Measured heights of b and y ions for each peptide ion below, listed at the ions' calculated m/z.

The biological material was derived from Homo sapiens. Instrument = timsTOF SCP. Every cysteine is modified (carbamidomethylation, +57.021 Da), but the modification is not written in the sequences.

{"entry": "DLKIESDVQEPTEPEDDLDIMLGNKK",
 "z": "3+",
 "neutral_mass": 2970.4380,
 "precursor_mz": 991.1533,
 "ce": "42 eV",
 "mz": [357.21, 446.27, 459.76, 470.30, 514.77, 559.36, 579.29, 599.34, 686.37, 690.40, 742.86, 744.37, 801.40, 803.48, 907.95, 918.51, 970.93, 1028.53, 1157.57, 1308.12],
 "intensity": [51, 59, 69, 36, 56, 6, 56, 42, 30, 43, 62, 84, 55, 36, 62, 44, 100, 32, 92, 42],
 "annotation": ["b3", "y4", "y8^2", "b4", "b9^2", "y5", "b10^2", "b5", "b6", "y6", "b13^2", "y13^2", "b7", "y7", "y16^2", "y8", "b17^2", "b9", "b10", "y23^2"]}

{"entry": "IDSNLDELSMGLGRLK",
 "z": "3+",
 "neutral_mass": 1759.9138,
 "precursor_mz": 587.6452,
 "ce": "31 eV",
 "mz": [229.12, 387.74, 416.30, 430.19, 473.32, 487.79, 543.28, 552.32, 586.40, 609.83, 643.42, 658.30, 666.37, 723.39, 751.37, 766.91, 774.47, 787.35, 824.42, 861.50, 974.58, 1218.65],
 "intensity": [23, 61, 51, 38, 42, 59, 25, 43, 65, 65, 67, 41, 82, 41, 46, 100, 22, 66, 74, 48, 29, 23],
 "annotation": ["b2", "y7^2", "y3", "b4", "y4", "y9^2", "b5", "y10^2", "y5", "y11^2", "y6", "b6", "y12^2", "y13^2", "b14^2", "y14^2", "y7", "b7", "y15^2", "y8", "y9", "y11"]}

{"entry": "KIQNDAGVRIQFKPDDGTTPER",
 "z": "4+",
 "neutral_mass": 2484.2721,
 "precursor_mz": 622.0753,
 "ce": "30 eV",
 "mz": [370.24, 401.21, 494.22, 502.26, 599.31, 660.33, 987.44],
 "intensity": [54, 48, 100, 75, 65, 56, 68],
 "annotation": ["b3", "y3", "y9^2", "y4", "b5", "y6", "y9"]}

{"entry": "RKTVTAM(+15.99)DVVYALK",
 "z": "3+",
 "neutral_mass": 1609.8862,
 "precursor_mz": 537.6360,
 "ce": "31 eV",
 "mz": [329.21, 331.23, 386.25, 460.24, 485.32, 494.30, 509.77, 559.31, 586.37, 593.37, 657.40, 676.36, 692.43, 804.44, 807.46, 1018.53, 1117.60],
 "intensity": [85, 54, 43, 76, 27, 100, 58, 88, 41, 60, 44, 13, 60, 5, 95, 37, 21],
 "annotation": ["b6^2", "y3", "b3", "b8^2", "b4", "y4", "b9^2", "b10^2", "b5", "y5", "b6", "b12^2", "y6", "b7", "y7", "b9", "b10"]}

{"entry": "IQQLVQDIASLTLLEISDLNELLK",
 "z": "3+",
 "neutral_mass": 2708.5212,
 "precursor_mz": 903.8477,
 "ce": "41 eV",
 "mz": [242.15, 260.20, 370.21, 373.28, 483.29, 502.32, 582.36, 616.37, 643.86, 710.42, 729.45, 750.93, 825.45, 844.48, 931.51, 938.53, 1009.57, 1044.59, 1064.59, 1173.64, 1286.72, 1399.80],
 "intensity": [57, 44, 34, 33, 100, 42, 57, 47, 62, 48, 47, 80, 51, 82, 93, 22, 38, 16, 49, 21, 28, 18],
 "annotation": ["b2", "y2", "b3", "y3", "b4", "y4", "b5", "y5", "y11^2", "b6", "y6", "y13^2", "b7", "y7", "y8", "b8", "b9", "y9", "y19^2", "y10", "y11", "y12"]}

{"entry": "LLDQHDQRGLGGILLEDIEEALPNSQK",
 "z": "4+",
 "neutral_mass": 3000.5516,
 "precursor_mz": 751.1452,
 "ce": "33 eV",
 "mz": [573.30, 588.81, 645.83, 686.38, 722.35, 757.42, 758.92, 815.46, 879.98, 886.46, 937.49, 1123.08, 1158.60],
 "intensity": [31, 55, 15, 37, 57, 51, 82, 100, 71, 56, 87, 75, 69],
 "annotation": ["y5", "b10^2", "b12^2", "y6", "b6", "y7", "b14^2", "b15^2", "b16^2", "y8", "b17^2", "b20^2", "b21^2"]}

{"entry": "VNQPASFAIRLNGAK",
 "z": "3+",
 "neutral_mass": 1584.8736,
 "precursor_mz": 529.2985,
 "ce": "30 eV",
 "mz": [342.18, 389.21, 421.76, 495.30, 538.81, 574.33, 622.86, 686.89, 771.48, 842.52, 989.59, 1076.62, 1147.66, 1244.71],
 "intensity": [50, 74, 99, 60, 79, 80, 100, 71, 69, 42, 43, 70, 37, 34],
 "annotation": ["b3", "y4", "y8^2", "y9^2", "y10^2", "y11^2", "y12^2", "y13^2", "y7", "y8", "y9", "y10", "y11", "y12"]}